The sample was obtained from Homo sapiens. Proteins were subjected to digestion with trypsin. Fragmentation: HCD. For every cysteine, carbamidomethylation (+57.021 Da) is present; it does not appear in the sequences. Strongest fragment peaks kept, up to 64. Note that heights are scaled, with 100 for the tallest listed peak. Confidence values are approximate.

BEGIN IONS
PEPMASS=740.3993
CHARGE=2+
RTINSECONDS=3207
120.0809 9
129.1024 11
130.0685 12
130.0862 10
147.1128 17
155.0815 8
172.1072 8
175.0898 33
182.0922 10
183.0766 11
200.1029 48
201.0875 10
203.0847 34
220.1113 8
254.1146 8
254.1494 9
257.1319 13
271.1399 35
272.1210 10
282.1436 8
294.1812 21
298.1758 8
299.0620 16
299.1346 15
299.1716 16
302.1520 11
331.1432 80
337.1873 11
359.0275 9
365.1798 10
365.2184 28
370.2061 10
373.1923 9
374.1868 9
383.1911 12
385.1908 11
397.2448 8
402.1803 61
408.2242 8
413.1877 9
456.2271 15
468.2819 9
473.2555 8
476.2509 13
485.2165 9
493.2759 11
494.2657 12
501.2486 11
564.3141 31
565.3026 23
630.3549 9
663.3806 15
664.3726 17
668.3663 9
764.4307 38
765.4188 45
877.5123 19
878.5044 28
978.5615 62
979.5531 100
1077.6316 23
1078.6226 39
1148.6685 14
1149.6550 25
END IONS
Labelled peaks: 979.5531 is y9; 331.1432 is b3; 402.1803 is b4; 200.1029 is int(AQ); 765.4188 is y7; 1078.6226 is y10; 271.1399 is int(AQA); 203.0847 is b2; 175.0898 is a2; 878.5044 is y8; 365.2184 is y3; 1149.6550 is y11; 565.3026 is y5; 294.1812 is y2; 664.3726 is y6; 147.1128 is y1; 299.1716 is int(QAV); 476.2509 is y4-H2O; 494.2657 is y4; 501.2486 is b5; 129.1024 is y1-H2O; 130.0862 is y1-NH3; 201.0875 is int(AQ(deam)); 374.1868 is a4; 120.0809 is immonium F; 630.3549 is y12-H2O^2+; 473.2555 is a5; 172.1072 is int(AQ-CO)
Potential peptides:
1. MAQAVTLTVAQ(deam)AFK (confidence 0.95)
Mods: deamidation on Q11 | Chemical formula: C66H110N16O20S | Monoisotopic mass: 1478.7803 Da | Precursor error: +2.5 ppm | Intensity explained: 60% | From protein: Low density lipoprotein receptor adapter protein 1 (LDLRAP1, Q5SW96) | Protein positions: 153-166 | Protein's organism: Homo sapiens | Precursor neutral mass: 1478.784 Da | Residues the ladder does not order: M1-A2